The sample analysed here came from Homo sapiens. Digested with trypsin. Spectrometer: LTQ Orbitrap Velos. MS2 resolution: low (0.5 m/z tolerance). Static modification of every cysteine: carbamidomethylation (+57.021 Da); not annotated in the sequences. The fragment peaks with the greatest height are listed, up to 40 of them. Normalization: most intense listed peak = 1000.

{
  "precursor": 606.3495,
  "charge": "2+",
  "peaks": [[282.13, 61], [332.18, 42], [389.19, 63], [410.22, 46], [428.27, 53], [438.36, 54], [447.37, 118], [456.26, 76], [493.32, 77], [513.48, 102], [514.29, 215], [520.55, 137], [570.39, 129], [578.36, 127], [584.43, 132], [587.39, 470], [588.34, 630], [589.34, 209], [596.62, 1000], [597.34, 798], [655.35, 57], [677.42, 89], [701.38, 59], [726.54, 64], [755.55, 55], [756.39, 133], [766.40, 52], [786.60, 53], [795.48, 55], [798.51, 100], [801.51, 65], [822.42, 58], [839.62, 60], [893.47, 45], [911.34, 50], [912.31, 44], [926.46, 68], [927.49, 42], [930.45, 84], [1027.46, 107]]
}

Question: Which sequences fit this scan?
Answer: AITGIQAFTASK(+4)
Reliability: 99%

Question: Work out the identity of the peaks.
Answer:
* 597.34 = prec-H2O++
* 514.29 = y10++
* 756.39 = y7+
* 584.43 = b6+
* 1027.46 = y10+
* 456.26 = b5+
* 926.46 = y9+
* 655.35 = b7+
* 438.36 = b5-H2O+
* 428.27 = a5+
* 410.22 = y4+
* 927.49 = y9+ iso1

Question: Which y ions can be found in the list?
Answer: y4, y7, y9 and y10.